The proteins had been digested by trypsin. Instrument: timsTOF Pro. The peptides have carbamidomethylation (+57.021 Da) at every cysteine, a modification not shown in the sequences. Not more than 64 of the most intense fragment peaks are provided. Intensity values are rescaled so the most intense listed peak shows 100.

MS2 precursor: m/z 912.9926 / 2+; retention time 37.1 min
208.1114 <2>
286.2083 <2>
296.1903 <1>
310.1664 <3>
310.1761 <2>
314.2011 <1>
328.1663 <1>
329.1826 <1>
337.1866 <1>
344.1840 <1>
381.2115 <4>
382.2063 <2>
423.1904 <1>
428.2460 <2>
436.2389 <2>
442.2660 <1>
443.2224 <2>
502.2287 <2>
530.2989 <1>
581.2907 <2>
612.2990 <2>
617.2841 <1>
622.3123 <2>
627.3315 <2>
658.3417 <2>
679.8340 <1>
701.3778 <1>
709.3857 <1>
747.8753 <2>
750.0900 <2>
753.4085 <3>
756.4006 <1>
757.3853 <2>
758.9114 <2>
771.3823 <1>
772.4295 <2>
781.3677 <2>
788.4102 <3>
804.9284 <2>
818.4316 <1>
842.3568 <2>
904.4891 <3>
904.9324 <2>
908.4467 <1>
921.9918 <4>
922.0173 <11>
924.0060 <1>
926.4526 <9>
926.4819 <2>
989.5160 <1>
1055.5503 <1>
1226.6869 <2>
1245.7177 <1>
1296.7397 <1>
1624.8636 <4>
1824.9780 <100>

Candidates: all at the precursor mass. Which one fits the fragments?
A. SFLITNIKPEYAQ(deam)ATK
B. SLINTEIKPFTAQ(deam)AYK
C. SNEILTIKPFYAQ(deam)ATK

The answer is SLINTEIKPFTAQ(deam)AYK, option B. Totals of matched b and y ions: 1 for A, 8 for B and 2 for C.

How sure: 95%
Explained peaks: y2 at 310.1761, y3 at 381.2115, y5 at 581.2907, y8 at 926.4526, y13++ at 756.4006, y14 at 1624.8636, b4 at 428.2460, b6 at 658.3417, y8-H2O at 908.4467, y13-NH3++ at 747.8753, b7-H2O at 753.4085, b11-H2O at 1226.6869, a3 at 286.2083, parent-NH3++ at 904.4891, parent at 1824.9780